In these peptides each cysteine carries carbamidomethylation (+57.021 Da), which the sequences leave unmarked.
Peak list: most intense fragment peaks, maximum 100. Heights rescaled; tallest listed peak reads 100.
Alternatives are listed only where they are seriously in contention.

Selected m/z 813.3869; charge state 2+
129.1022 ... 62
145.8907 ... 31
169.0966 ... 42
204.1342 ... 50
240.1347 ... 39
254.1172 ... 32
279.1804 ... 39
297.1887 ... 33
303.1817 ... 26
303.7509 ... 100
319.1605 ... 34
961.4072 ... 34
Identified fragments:
y2 +GK	204.1342
y3 +D	319.1605
y9	961.4072
b3 +KPA	297.1887
y1-H2O	129.1022
b3-H2O	279.1804
APA internal	240.1347
Plausible peptides:
#1 KPAPAAEPESEAEDGK [90%]
Mods: none | Chemical formula: C68H108N18O28 | Calculated monoisotopic mass: 1624.7580 Da | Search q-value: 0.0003 | Species: Drosophila melanogaster

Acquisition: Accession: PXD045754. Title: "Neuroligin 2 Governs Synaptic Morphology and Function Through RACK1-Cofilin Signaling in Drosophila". Sample source (organism): Drosophila melanogaster. Recorded for this sample: extract: affinity pull-down. Cleaved with trypsin. Spectra were acquired by HCD fragmentation; the instrument was Q Exactive.